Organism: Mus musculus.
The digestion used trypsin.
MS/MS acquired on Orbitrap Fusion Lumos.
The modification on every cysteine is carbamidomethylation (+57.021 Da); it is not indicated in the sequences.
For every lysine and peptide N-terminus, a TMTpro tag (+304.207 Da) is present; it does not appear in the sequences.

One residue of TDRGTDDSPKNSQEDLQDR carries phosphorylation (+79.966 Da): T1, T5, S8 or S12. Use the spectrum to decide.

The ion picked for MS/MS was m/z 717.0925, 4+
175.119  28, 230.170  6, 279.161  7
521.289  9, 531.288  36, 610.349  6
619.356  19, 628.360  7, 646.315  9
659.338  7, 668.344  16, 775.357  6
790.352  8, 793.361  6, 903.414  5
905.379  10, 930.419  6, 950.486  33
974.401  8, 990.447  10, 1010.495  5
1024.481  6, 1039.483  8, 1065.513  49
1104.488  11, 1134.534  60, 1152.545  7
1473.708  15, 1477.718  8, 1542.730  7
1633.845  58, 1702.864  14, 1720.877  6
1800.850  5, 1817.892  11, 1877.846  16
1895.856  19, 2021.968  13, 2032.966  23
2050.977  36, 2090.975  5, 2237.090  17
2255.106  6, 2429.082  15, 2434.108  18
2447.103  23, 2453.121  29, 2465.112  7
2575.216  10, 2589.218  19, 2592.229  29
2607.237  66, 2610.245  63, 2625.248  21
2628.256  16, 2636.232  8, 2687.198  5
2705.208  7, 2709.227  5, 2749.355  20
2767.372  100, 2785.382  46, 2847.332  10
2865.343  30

The evidence from b6 at 950.486, b7 at 1065.513 and y12 at 1800.850 fits S8 and not T5. The site that agrees with y8 at 990.447, y9 at 1104.488 and y11 at 1633.845 is S8 and not S12. Supporting ion data: b2 at 521.289, b6 at 950.486 and b7 at 1065.513. Fit: S8, not T1. The modification lies on S8, hence TDRGTDDS[Phospho]PKNSQEDLQDR.

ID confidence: secure
Peak assignments:
175.119,y1
521.289,b2
531.288,y4
646.315,y5
775.357,y6
903.414,y7
950.486,b6
990.447,y8
1065.513,b7
1104.488,y9
1134.534,b8-H3PO4
1633.845,y11
1702.864,y12-H3PO4
1800.850,y12
1817.892,y13-H3PO4
2237.090,b15-H3PO4
2865.343,prec